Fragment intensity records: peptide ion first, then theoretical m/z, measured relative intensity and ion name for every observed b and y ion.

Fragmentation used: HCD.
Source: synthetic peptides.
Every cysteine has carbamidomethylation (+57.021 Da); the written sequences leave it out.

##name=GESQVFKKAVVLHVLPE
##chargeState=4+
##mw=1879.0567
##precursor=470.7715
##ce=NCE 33
  m/z (Th)          I assignment
   712.406        100      b13++
   475.273         58     b13+++
   245.113         42         y2
   643.877         33      b12++
   761.941         20      b14++
   187.071         20         b2
   508.296         11     b14+++
   148.060         11         y1
   501.230          6         b5
   587.335          5      b11++
   274.103          4         b3
   402.162          3         b4
   648.299          3         b6
   545.991          2     b15+++
   488.267          2       b9++
   537.801          2      b10++
  1286.747          1        b12

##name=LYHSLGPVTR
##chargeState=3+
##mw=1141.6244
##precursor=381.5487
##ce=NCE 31
  m/z (Th)          I assignment
   375.235        100         y3
   276.167         67         y2
   472.288         52         y4
   236.648         48       y4++
   729.425         46         y7
   529.309         46         y5
   175.119         33         y1
   671.351         23         b6
   414.214         23         b3
   642.393         13         y6
   501.246         12         b4
   433.746         11       y8++
   434.240          4       b8++
   265.158          4       y5++
   515.277          3       y9++
   251.126          1       b4++

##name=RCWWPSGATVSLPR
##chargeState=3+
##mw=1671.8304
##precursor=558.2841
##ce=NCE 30
  m/z (Th)          I assignment
   689.298        100         b4
   472.288         97         y4
   672.404         49         y6
   571.356         41         y5
   800.462         36         y8
   887.495         26         y9
   503.218         24         b3
   984.547         22        y10
   175.119         19         y1
   492.777         16      y10++
   930.404         14         b7
   272.172         13         y2
  1001.441         13         b8
   345.152         13       b4++
   385.256         11         y3
   743.441          8         y7
   873.382          8         b6
  1102.489          8         b9
   501.224          4       b8++
   317.139          4         b2
   551.748          3       b9++
   437.195          3       b6++

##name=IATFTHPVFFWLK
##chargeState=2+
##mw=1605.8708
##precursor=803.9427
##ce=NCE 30
  m/z (Th)          I assignment
   936.534        100         y7
  1161.609         33        b10
   260.197         28         y2
   147.113         27         y1
   671.351         26         b6
  1073.593         26         y8
   711.882         23      y11++
   185.128         19         b2
   446.276         19         y3
   747.401         18      y12++
  1347.688         18        b11
  1174.641         17         y9
   286.176         17         b3
  1014.541         16         b9
   740.413         14         y5
   593.345         12         y4
   537.300         11       y8++
   661.358         10      y10++
   839.481          9         y6
  1321.709          8        y10
  1460.772          8        b12
  1422.757          8        y11
   867.472          6         b8
   587.824          6       y9++
   534.292          4         b5
   433.245          2         b4
   674.348          1      b11++
   581.308          1      b10++

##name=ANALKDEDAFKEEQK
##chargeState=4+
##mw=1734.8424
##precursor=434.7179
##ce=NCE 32
  m/z (Th)          I assignment
   147.113        100         y1
   683.828         92      y11++
   619.780         55      y10++
   186.087         52         b2
   440.232         50       y7++
   661.352         44         y5
   533.257         40         y4
   808.420         35         y6
   404.714         35       y6++
   517.595         24     y13+++
   740.370         20      y12++
   275.171         16         y2
   331.179         16       y5++
   562.267         16       y9++
   497.746         15       y8++
   555.609         14     y14+++
  1238.554         13        y10

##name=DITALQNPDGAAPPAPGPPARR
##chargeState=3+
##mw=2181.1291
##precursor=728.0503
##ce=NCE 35
  m/z (Th)          I assignment
   607.841        100      y13++
   713.881         63      y15++
   770.903         32      y16++
   508.293         32      y10++
   834.932         30      y17++
   891.474         28      y18++
   977.516         27      y20++
   229.118         25         b2
   175.119         21         y1
   926.992         20      y19++
   330.166         17         b3
   401.203         15         b4
   543.812          9      y11++
   375.722          9       y7++
   665.355          7      y14++
  1015.580          5        y10
   514.287          4         b5
   579.331          4      y12++
   459.767          3       y9++
   918.527          3         y9
   411.241          2       y8++
   642.346          1         b6
   596.363          1         y5
   499.310          1         y4
  1214.675          1        y13
   821.474          1         y8
   327.196          1       y6++
   331.220          1         y2

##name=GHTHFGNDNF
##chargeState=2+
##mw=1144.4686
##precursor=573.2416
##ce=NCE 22
  m/z (Th)          I assignment
   490.702        100       b9++
   866.354         24         b8
   166.086         19         y1
   280.129         18         y2
   433.681         16       b8++
   951.396         16         y8
   980.397         15         b9
   195.088         14         b2
   580.263         11         b5
   433.194          9         b4
   713.289          7         y6
   751.327          6         b7
   566.221          4         y5
   395.156          4         y3
   637.284          3         b6
   296.135          3         b3
   544.731          3       y9++
   376.167          3       b7++

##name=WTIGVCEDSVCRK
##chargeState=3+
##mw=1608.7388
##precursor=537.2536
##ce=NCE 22
  m/z (Th)          I assignment
   661.813        100      y11++
   605.271         49      y10++
   712.337         43      y12++
   288.134         19         b2
   527.226         12       y8++
   732.324          7      b12++
   576.760          4       y9++
   717.339          4         b6
   325.176          2       y5++
   382.690          2       y6++
   649.345          1         y5
   557.308          1         b5
   463.245          1         y3
   147.113          1         y1
   401.218          1         b3
   764.372          1         y6
   893.415          1         y7
   458.240          1         b4
   447.211          1       y7++

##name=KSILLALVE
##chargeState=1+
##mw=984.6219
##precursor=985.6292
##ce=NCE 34
  m/z (Th)          I assignment
   626.424        100         b6
   739.508         93         b7
   555.386         55         b5
   838.576         51         b8
   442.302         45         b4
   329.218         20         b3
   216.134          6         b2
   247.129          4         y2
   148.060          3         y1

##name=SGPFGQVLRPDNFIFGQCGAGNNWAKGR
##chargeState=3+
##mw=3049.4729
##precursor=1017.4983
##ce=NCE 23
  m/z (Th)          I assignment
   708.357        100      b13++
   942.516         85         b9
   761.852         81      y14++
   688.318         76      y13++
  1375.628         72        y13
  1030.518         70        y10
  1190.548         67        y11
   232.140         66         y2
   948.950         62      y17++
   902.459         57         y8
   764.899         52      b14++
  1054.990         50      y19++
   595.778         48      y11++
  1522.697         47        y14
  1154.595         35        b11
   431.272         34         y4
   930.973         32      b17++
  1528.791         32        b14
  1010.989         31      b18++
   360.235         29         y3
   515.763         28      y10++
   838.433         28      b15++
   617.352         27         y5
   673.330         25         b7
   175.119         25         y1
   818.394         24      y15++
   659.807         24      y12++
   973.496         22         y9
   634.823         20      b12++
  1189.582         20      y21++
  1331.656         20      y24++
   242.114         19         b3
   446.203         14         b5
   451.733         13       y8++

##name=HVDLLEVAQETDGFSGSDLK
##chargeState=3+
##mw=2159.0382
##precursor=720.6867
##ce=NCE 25
  m/z (Th)          I assignment
   707.372        100         b6
   806.441         96         b7
  1026.474         68        y10
   877.478         52         b8
   810.399         52         y8
   925.426         50         y9
  1155.516         46        y11
   439.243         41       b8++
   606.309         39         y6
   403.724         38       b7++
  1005.536         26         b9
   578.330         25         b5
   567.793         19      b10++
   753.378         18         y7
   519.277         18         y5
  1283.575         15        y12
   260.197         13         y2
  1134.579         12        b10
   618.317         11      b11++
   704.341         11      b13++
   642.291         10      y12++
   354.190          9       b6++
   503.272          8       b9++
   465.246          7         b4
   147.113          7         y1
  1354.612          7        y13
   513.741          4      y10++
   462.256          3         y4
   237.135          3         b2
   375.224          3         y3
   352.162          2         b3
   677.810          2      y13++

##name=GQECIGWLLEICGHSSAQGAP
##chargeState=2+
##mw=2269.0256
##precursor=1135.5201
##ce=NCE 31
  m/z (Th)          I assignment
   186.087        100         b2
   315.130         74         b3
  1439.695         72        y14
   475.161         50         b4
   971.400         47        y10
  1326.611         44        y13
  1682.796         42        y16
  1084.484         40        y11
  1213.527         36        y12
   588.245         34         b5
   831.345         32         b7
   944.429         29         b8
   116.071         27         y1
   811.369         21         y9
   754.348         19         y8
  1625.774         17        y15
   645.266         15         b6
   187.108         10         y2
  1057.514          9         b9
  1186.556          9        b10
  1827.815          7        b16
   372.188          6         y4

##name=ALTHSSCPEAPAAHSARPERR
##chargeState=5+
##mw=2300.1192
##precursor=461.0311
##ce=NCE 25
  m/z (Th)          I assignment
   515.606        100     y14+++
   624.339         57      y11++
   416.562         54     y11+++
   440.241         33     y12+++
   659.858         24      y12++
   757.330         11         b7
   510.267          9         b5
   575.813          9      y10++
   724.379          9      y13++
   185.128          8         b2
   504.776          7       y8++
   597.299          7         b6
   436.246          6       y7++
   540.294          6       y9++
   175.119          6         y1
   483.255          5     y13+++
   379.169          3       b7++
   772.906          3      y14++
   568.950          3     y15+++
   336.853          3      y8+++
   492.216          3       b9++
   384.211          2     y10+++
   423.235          2         b4
   626.971          2     y17+++
   983.425          2         b9
   360.532          2      y9+++
   759.344          1      b15++
   427.695          1       b8++
   331.220          1         y2
   527.735          1      b10++
   557.315          1         y4
   392.730          1       y6++
   255.637          1       b5++
  1054.462          1        b10

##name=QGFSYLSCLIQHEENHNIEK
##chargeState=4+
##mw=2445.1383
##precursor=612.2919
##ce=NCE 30
  m/z (Th)          I assignment
   875.912        100      y14++
   752.381         48      y12++
   832.396         44      y13++
   695.839         43      y11++
   696.335         34         b6
   932.455         25      y15++
   584.277         24     y14+++
   575.268         22       y9++
   555.267         20     y13+++
   621.972         15     y15+++
   639.297         15      y10++
  1149.528         12         y9
   583.251         11         b5
   147.113         11         y1
  1012.469         10         y8
   503.282         10         y4
   883.427          9         y7
   276.155          9         y2
   333.156          8         b3
   676.327          8     y16+++
   754.384          7         y6
   186.087          6         b2
  1277.587          5        y10
   640.341          5         y5
  1057.502          5      y17++
  1013.986          4      y16++
  1150.524          4      b19++
   501.923          4     y12+++
   389.239          4         y3
   377.696          2       y6++
   724.337          2     b18+++
   464.229          2     y11+++
   506.738          2       y8++
   767.352          2     b19+++
   420.188          2         b4